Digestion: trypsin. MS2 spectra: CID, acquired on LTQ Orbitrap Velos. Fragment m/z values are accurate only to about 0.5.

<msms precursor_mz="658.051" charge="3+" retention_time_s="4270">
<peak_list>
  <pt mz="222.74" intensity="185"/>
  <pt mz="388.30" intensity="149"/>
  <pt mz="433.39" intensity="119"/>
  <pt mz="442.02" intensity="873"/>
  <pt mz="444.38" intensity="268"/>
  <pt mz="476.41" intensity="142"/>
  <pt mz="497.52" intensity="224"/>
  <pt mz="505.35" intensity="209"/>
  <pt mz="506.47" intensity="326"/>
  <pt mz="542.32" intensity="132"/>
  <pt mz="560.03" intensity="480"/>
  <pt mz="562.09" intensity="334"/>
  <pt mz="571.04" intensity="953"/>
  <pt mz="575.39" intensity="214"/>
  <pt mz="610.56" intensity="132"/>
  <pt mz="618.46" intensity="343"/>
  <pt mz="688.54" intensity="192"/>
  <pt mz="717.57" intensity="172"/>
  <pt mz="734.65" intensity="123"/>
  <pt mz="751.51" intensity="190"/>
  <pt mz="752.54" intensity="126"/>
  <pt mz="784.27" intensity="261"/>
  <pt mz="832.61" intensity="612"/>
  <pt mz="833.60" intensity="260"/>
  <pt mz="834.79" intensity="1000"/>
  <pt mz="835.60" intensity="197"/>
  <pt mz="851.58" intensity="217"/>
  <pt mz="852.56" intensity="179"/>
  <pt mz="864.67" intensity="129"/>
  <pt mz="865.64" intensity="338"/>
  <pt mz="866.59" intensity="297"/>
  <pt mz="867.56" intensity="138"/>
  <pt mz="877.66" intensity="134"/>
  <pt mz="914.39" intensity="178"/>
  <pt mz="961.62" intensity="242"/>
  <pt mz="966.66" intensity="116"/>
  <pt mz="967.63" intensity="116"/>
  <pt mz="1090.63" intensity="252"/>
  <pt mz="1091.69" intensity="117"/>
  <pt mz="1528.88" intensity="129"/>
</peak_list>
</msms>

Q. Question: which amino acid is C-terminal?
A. Arginine, symbol R.

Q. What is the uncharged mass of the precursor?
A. From (m/z − 1.00728) × 3 we get 1971.131 Da.

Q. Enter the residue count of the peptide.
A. 14 amino acid residues.

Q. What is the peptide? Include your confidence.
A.
#1 [iTRAQ8plex]-TVLVDEEPLLDRLR: 99%

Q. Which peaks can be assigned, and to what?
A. 222.74 is y3 2+ | 442.02 is y7 2+ | 444.38 is y3 | 497.52 is y8-H2O 2+ | 505.35 is b2 | 506.47 is y8 2+ | 542.32 is y4-NH3 | 562.09 is y9-H2O 2+ | 571.04 is y9 2+ | 618.46 is b3 | 717.57 is b4 | 734.65 is y12 2+ | 784.27 is y13 2+ | 832.61 is b5 | 833.60 is b5 isotope | 961.62 is b6 | 1090.63 is b7 | 1091.69 is b7 isotope | 1528.88 is b11

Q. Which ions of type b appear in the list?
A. b2, b3, b4, b5, b6, b7 and b11.

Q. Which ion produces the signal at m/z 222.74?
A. m/z 222.74 is assigned as y3 2+, that is, the last 3 residues (RLR), charge 2+.

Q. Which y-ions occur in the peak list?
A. y3, y7, y8, y9, y12 and y13.